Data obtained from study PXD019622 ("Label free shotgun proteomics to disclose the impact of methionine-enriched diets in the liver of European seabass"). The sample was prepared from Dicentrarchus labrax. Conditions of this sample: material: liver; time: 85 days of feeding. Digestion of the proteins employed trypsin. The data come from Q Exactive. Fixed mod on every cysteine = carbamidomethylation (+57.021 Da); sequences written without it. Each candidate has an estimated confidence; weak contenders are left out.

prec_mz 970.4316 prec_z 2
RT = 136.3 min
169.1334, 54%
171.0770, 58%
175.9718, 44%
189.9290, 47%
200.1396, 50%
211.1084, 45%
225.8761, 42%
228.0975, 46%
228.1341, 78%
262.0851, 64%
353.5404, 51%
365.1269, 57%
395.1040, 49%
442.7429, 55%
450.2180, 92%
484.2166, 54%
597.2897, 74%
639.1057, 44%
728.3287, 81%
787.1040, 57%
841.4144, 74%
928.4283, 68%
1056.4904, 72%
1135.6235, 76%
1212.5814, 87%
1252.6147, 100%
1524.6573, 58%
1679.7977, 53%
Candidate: TCGFDFSGNIIMFSTDK [fairly high, 90%]
Mods: only the fixed ones | Molecular formula: C85H126N20O28S2 | Precursor mass error: -0.3 ppm | Intensity explained: 31% | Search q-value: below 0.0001 | Protein: Serine-threonine kinase receptor-associated protein (A0A8C4NTU9)
What each peak is: [(450.2180, "y4"), (597.2897, "y5"), (728.3287, "y6"), (841.4144, "y7"), (1212.5814, "y11"), (262.0851, "b2"), (365.1269, "CGF internal")]